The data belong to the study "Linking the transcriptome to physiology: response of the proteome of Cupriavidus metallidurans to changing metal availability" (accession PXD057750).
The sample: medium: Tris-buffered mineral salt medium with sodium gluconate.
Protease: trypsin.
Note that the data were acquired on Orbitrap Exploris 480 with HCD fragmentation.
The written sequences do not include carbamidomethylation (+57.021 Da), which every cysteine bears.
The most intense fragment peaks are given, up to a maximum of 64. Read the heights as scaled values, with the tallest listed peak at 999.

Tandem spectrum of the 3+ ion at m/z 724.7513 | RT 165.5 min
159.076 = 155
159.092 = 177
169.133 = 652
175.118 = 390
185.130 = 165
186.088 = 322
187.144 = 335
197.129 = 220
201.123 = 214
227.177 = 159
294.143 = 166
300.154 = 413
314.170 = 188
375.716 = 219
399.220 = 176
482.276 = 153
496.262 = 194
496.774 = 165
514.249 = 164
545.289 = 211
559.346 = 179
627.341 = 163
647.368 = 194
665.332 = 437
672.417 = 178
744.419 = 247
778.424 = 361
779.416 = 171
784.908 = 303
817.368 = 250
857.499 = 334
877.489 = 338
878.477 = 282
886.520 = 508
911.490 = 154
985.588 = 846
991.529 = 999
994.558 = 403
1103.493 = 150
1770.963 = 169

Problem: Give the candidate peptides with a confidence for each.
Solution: SAQLHQLVNPVVDVLADIIK
Confidence: very high, 99%

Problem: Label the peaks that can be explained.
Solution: 991.529 is b9; 985.588 is y9; 886.520 is y8; 665.332 is b6; 300.154 is internal LAD; 778.424 is b7; 877.489 is b8; 187.144 is y3 2+; 496.262 is b9 2+; 314.170 is internal VVD; 559.346 is y5; 672.417 is y6; 399.220 is internal DVLA; 159.076 is b2
Likely also present: VRTDEESGQTIISGMGELHLEILVDR (4+, m/z 725.12): 175.118 is y1; 744.419 is y6; 817.368 is b7; 994.558 is y8; 1103.493 is b10